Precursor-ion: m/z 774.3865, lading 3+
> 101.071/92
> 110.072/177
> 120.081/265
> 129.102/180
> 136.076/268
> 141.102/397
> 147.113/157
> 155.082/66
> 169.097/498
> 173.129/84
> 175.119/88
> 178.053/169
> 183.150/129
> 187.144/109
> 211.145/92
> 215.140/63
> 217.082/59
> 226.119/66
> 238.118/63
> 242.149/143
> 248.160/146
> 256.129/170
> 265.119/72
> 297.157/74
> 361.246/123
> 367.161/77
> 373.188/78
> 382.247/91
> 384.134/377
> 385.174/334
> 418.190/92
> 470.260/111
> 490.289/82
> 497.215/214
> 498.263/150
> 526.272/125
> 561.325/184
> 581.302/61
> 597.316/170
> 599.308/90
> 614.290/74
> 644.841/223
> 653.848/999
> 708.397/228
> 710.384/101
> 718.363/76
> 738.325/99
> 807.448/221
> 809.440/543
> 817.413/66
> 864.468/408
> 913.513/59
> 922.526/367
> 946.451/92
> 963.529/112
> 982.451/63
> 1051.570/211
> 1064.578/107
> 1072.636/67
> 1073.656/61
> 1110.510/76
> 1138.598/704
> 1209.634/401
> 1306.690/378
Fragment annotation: y(1) = 147.113 | y(6) = 526.272 | y(7) = 597.316 | y(8) = 710.384 | y(9) = 807.448 | y(10) = 864.468 | y(11) = 963.529 | y(12) = 1064.578 | b(3) = 384.134 | b(4) = 497.215 | b(7) = 738.325 | b(8) 2+ = 418.190 | b(9) = 982.451 | b(10) = 1110.510 | y(1)-H2O = 129.102 | b(19)-H2O 2+ = 946.451 | PFQ internal = 373.188 | PGSPFQ internal = 614.290 | Q immonium = 101.071 | H immonium = 110.072 | F immonium = 120.081
Plausible peptides:
1) DMHIPGSPFQFTVGPIAGGGAHK - confident, 99%
PTMs: none | Precursor error: -2.0 ppm | Intensity explained: 28% | Bond coverage: 14 of 22 | Protein match: Uncharacterized protein (DPMN_118122, A0A9D4JN80) | Position in protein: 3413-3435 | Measured neutral mass: 2320.138 Da
Probably co-isolated: AGLPASEITFAELTK (2+, m/z 774.42): b(3) = 242.149 | y(2) = 248.160 | y(3) = 361.246 | y(4) = 490.289 | y(5) = 561.325 | y(7) = 809.440 | y(8) = 922.526 | y(9) = 1051.570 | y(10) = 1138.598 | y(11) = 1209.634 | y(12) = 1306.690

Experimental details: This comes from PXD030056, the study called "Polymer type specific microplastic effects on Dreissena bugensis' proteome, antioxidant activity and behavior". Sample origin: Dreissena rostriformis bugensis. Sample details: material: digestive gland. Digestion enzyme: trypsin. MS/MS acquired on Q Exactive HF-X.